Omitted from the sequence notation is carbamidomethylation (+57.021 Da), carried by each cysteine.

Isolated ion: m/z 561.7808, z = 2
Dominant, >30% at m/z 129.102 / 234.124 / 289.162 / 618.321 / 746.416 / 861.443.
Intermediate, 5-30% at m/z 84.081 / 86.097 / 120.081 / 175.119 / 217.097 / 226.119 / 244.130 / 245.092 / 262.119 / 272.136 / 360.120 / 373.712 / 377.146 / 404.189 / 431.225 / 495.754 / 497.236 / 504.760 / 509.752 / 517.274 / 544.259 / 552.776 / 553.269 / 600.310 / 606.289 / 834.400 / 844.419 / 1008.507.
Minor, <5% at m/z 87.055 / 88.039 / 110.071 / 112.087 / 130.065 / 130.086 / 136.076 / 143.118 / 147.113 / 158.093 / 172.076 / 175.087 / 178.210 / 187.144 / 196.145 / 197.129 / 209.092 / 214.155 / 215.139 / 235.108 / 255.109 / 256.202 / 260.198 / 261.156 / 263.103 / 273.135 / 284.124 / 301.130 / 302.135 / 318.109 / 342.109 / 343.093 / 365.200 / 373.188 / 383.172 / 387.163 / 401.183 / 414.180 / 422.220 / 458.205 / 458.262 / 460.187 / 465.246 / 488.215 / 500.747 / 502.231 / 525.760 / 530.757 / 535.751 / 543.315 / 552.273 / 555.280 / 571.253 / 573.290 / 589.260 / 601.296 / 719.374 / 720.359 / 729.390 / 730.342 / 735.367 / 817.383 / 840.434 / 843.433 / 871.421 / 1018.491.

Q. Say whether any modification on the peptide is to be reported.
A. Yes - deamidation on N7.

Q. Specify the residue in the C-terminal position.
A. R, that is, arginine.

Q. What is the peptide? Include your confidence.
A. NFDKTLN[Deamidated]NR
Certainty: 99%

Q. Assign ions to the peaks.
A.
m/z 84.081: imm. K-NH3
m/z 86.097: imm. L/I
m/z 87.055: a(1)
m/z 88.039: imm. D
m/z 112.087: imm. R-NH3
m/z 120.081: imm. F
m/z 158.093: y(1)-NH3
m/z 175.119: y(1)
m/z 187.144: internal TL-CO
m/z 197.129: internal TL-H2O
m/z 215.139: internal TL
m/z 234.124: a(2)
m/z 235.108: internal FD-CO
m/z 244.130: internal DK
m/z 245.092: b(2)-NH3
m/z 262.119: b(2)
m/z 263.103: internal FD
m/z 272.136: y(2)-NH3
m/z 273.135: y(2)-NH3 isotope
m/z 289.162: y(2)
m/z 360.120: b(3)-NH3
m/z 365.200: y(6)-NH3++
m/z 373.712: y(6)++
m/z 377.146: b(3)
m/z 387.163: y(3)-NH3
m/z 404.189: y(3)
m/z 422.220: y(7)-H2O++
m/z 431.225: y(7)++
m/z 458.262: internal DKTL
m/z 488.215: b(4)-NH3
m/z 495.754: y(8)-H2O++
m/z 504.760: y(8)++
m/z 517.274: y(4)
m/z 552.776: p-H2O++
m/z 553.269: p-NH3++
m/z 589.260: b(5)-NH3
m/z 600.310: y(5)-H2O
m/z 601.296: y(5)-NH3
m/z 606.289: b(5)
m/z 618.321: y(5)
m/z 719.374: b(6)
m/z 729.390: y(6)-NH3
m/z 746.416: y(6)
m/z 834.400: b(7)
m/z 843.433: y(7)-H2O
m/z 844.419: y(7)-NH3
m/z 861.443: y(7)
m/z 1008.507: y(8)